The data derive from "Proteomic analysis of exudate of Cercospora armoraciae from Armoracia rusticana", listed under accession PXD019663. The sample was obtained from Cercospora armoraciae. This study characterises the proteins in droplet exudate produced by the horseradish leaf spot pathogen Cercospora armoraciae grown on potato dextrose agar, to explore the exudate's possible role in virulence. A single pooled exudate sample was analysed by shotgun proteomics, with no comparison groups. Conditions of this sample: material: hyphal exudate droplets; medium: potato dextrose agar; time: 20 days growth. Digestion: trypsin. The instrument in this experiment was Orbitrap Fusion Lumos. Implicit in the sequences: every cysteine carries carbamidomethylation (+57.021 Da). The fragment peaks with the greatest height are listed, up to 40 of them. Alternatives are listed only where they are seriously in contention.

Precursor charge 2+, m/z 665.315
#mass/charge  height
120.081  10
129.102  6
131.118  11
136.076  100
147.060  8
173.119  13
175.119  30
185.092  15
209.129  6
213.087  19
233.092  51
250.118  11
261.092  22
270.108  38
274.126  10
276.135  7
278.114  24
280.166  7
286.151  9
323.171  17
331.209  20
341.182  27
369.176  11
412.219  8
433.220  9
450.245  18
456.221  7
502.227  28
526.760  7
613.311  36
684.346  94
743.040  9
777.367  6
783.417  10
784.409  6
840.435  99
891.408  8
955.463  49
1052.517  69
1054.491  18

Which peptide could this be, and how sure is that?
YNPDGVAYFQR (near certain)

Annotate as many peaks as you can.
  120.081 imm(F)
  136.076 imm(Y)
  175.119 y1
  185.092 internal PD-CO
  213.087 internal PD
  250.118 a2
  270.108 internal PDG
  276.135 internal FQ
  278.114 b2
  286.151 y2-NH3
  369.176 internal PDGV
  433.220 y3-NH3
  450.245 y3
  526.760 y9++
  613.311 y4
  684.346 y5
  783.417 y6
  840.435 y7
  955.463 y8
  1052.517 y9

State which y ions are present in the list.
y1, y3, y4, y5, y6, y7, y8 and y9.

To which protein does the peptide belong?
Carboxypeptidase M14B (CKM354_001100100, A0A9P3FL35, Cercospora kikuchii), residues 194 to 204; it is shared, with other genes numbering 1.

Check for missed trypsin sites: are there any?
Zero missed sites.